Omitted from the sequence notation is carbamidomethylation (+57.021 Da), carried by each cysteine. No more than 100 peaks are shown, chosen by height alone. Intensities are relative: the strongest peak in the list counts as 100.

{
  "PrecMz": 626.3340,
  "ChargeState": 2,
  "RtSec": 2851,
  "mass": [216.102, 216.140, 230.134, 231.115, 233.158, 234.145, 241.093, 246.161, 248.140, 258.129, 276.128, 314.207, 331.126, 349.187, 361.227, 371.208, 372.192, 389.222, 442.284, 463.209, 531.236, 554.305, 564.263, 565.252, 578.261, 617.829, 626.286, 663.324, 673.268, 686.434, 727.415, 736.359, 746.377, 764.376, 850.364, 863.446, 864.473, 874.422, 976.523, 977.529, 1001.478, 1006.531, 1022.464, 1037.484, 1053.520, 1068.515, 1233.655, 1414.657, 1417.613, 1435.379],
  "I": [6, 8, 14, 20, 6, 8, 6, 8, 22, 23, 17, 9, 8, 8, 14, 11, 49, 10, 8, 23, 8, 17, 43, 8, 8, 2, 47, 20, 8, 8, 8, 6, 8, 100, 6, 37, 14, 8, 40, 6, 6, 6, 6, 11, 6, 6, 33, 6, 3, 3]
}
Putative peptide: QFLVTVTGGDSK, probability 99%
Chemical formula: C55H90N14O19; Monoisotopic mass: 1250.6507 Da; Precursor error: +2.2 ppm; Bonds covered: 7 of 11; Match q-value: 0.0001
Peak identities: y2 at 234.145 | a2 at 248.140 | b2-H2O at 258.129 | b2 at 276.128 | int(LVT) at 314.207 | int(TGGD) at 331.126 | a3 at 361.227 | b3-H2O at 371.208 | b3-NH3 at 372.192 | b3 at 389.222 | y5 at 463.209 | y6 at 564.263 | prec-NH3²⁺ at 617.829 | y7 at 663.324 | y8-H2O at 746.377 | y8 at 764.376 | y9 at 863.446 | y10 at 976.523 | y10+i at 977.529 | b10-NH3 at 1001.478

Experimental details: This one is from Oncorhynchus mykiss. Experimental condition: material: posterior intestinal mucosa; treatment: mock exposure (sterile tryptic soya broth); time: 3 days post exposure; extract: FASP tryptic digest. Enzyme: trypsin. Source instrument: TripleTOF 5600.